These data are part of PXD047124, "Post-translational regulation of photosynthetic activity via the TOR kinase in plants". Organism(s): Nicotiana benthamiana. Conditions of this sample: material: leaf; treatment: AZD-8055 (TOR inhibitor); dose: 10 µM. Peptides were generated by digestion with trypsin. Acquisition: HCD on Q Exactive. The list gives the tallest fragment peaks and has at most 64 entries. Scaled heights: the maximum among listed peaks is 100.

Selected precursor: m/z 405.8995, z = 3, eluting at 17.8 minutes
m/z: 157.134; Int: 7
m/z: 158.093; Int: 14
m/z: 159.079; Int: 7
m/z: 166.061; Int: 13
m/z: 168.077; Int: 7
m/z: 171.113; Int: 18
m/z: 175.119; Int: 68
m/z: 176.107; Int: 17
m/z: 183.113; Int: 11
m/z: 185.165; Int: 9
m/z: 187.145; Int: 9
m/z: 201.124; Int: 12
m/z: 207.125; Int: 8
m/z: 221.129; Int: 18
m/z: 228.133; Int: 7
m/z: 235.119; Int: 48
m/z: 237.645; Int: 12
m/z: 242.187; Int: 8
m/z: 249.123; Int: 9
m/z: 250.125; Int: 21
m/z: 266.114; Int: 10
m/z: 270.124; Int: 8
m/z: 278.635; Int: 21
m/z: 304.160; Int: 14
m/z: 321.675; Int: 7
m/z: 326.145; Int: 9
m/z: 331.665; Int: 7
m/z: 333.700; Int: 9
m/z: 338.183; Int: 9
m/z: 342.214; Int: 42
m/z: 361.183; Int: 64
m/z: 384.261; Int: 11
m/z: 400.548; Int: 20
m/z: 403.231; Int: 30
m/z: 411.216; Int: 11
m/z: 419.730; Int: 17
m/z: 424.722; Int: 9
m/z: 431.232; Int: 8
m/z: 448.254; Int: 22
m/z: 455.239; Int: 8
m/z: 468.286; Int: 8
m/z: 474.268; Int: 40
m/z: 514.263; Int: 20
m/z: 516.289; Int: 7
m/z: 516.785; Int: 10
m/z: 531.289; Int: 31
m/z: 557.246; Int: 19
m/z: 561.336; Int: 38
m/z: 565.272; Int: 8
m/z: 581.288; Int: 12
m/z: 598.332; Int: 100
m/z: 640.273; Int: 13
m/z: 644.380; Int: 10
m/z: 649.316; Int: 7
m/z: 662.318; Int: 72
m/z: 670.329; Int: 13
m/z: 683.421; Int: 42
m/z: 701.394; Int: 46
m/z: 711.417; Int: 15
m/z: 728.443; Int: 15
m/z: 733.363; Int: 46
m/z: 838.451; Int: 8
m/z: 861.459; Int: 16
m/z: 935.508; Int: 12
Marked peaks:
- 158.093: y1-NH3
- 171.113: b2
- 175.119: y1
- 304.160: y2
- 331.665: y6^2+
- 361.183: y3
- 384.261: int. AAIK
- 431.232: y8^2+
- 448.254: b10-NH3^2+
- 565.272: y5
- 662.318: y6
- 733.363: y7
- 861.459: y8
Call: VAAIKAPGFGER
Estimated probability: 70%
Other possibilities: VAALKAPGFGER - 30%
Observed mass: 1214.677 Da